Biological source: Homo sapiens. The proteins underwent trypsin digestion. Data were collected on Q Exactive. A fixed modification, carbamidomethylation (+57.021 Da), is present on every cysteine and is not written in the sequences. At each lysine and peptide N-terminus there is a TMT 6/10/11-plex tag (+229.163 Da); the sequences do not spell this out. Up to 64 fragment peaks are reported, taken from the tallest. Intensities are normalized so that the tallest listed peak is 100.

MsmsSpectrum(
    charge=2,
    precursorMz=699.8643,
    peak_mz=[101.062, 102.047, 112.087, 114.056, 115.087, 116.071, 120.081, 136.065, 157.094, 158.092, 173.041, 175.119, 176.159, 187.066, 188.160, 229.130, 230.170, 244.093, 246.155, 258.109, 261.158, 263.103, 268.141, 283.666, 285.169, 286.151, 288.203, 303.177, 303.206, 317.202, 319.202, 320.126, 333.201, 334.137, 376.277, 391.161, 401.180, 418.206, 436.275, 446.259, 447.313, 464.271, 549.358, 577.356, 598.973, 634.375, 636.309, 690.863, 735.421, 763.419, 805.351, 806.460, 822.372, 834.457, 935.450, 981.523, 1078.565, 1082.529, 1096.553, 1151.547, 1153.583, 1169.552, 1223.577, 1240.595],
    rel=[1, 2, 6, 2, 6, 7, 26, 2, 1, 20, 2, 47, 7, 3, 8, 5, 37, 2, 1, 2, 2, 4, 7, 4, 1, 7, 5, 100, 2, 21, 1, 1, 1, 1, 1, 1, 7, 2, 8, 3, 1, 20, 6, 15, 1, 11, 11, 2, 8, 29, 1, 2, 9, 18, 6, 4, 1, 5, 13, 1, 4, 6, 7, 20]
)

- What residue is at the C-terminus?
  R, arginine.

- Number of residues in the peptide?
  Its length is 11 residues.

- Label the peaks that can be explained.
  112.09 (imm. R-NH3), 120.08 (imm. F), 158.09 (y1-NH3), 175.12 (y1), 229.13 (y2-NH3), 230.17 (tag ion), 244.09 (int DGA), 246.16 (y2), 258.11 (int GEA), 261.16 (int FL), 263.10 (int FD), 285.17 (y3-H2O), 286.15 (y3-NH3), 303.18 (y3), 317.20 (b1), 320.13 (int FDG), 334.14 (int AFD), 391.16 (int AFDG), 401.18 (y4-NH3), 418.21 (y4), 436.28 (a2), 446.26 (b2-H2O), 464.27 (b2), 549.36 (a3), 577.36 (b3), 634.38 (b4), 636.31 (y6), 690.86 (precursor-H2O++), 735.42 (a5), 763.42 (b5), 805.35 (y8-NH3), 806.46 (a6), 822.37 (y8), 834.46 (b6), 935.45 (y9), 981.52 (b7), 1082.53 (y10), 1096.55 (b8), 1153.58 (b9)

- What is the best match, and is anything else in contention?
  SFLGEAFDGAR (99%)

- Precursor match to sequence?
  -0.1 ppm, based on a calculated m/z of 699.8644.

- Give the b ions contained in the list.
  b1, b2, b3, b4, b5, b6, b7, b8 and b9.

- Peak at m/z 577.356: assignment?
  The peak at m/z 577.356 is assigned to b3, which represents the first 3 residues (SFL), charge 1+.

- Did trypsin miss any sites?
  It has none.